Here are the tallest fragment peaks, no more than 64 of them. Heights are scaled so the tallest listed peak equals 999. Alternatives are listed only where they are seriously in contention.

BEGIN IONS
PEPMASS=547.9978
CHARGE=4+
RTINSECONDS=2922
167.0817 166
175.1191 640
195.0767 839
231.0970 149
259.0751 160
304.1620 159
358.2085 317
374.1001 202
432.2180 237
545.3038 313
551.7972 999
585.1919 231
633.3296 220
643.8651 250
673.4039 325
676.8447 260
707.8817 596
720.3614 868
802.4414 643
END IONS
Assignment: QM(+15.99)EETDSSYDK(+57.02)EKLQER
Match confidence: 60%
Other contenders: QM(+15.99)EETDSSYD(+57.02)KEKLQER (prob. 10%)
Same sequence; the site is what is uncertain.
Identified fragments (first sequence): y1 (175.12) | ET internal (231.10) | b2-NH3 (259.08) | y2 (304.16) | y3 (432.22) | y4 (545.30) | y8 2+ (551.80) | y9 2+ (633.33) | y5 (673.40) | y10 2+ (676.84) | y11 2+ (720.36) | y6 (802.44)

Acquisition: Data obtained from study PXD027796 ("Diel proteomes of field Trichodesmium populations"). The sample: organism: Trichodesmium; material: colonies of mixed morphology; setting: open ocean surface, subtropical Atlantic; extract: SDS protein extract, tryptic digest. The proteins were cleaved with trypsin. The mass spectrometer was Q Exactive HF.